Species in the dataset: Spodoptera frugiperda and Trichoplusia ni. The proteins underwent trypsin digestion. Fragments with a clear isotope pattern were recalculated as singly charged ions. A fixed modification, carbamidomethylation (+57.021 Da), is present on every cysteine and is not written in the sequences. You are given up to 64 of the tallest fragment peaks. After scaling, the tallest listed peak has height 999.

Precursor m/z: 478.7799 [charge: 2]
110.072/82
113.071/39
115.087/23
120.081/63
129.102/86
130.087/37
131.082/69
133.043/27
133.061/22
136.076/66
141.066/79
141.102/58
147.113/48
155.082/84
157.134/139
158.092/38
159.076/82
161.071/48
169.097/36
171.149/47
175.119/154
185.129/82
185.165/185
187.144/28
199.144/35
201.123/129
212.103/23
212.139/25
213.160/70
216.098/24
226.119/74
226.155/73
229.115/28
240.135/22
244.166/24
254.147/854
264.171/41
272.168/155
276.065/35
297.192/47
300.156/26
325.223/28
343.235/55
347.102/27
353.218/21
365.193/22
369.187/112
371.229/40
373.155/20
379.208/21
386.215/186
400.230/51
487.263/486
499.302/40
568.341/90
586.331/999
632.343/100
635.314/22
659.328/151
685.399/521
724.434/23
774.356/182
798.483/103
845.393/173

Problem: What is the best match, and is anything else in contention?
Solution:
1. GTLVVSQPR - very high

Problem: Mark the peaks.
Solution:
131.082  a2
141.066  b2-H2O
158.092  y1-NH3
159.076  b2
171.149  internal VV-CO
175.119  y1
185.165  internal LV-CO
199.144  internal VV
213.160  internal LV
216.098  internal SQ
226.119  internal QP
244.166  a3
254.147  b3-H2O
343.235  a4
353.218  b4-H2O
371.229  b4
400.230  y3
487.263  y4
586.331  y5
798.483  y7

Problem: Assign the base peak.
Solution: m/z 586.331 represents y5, namely the last 5 residues (VSQPR), charge 1+.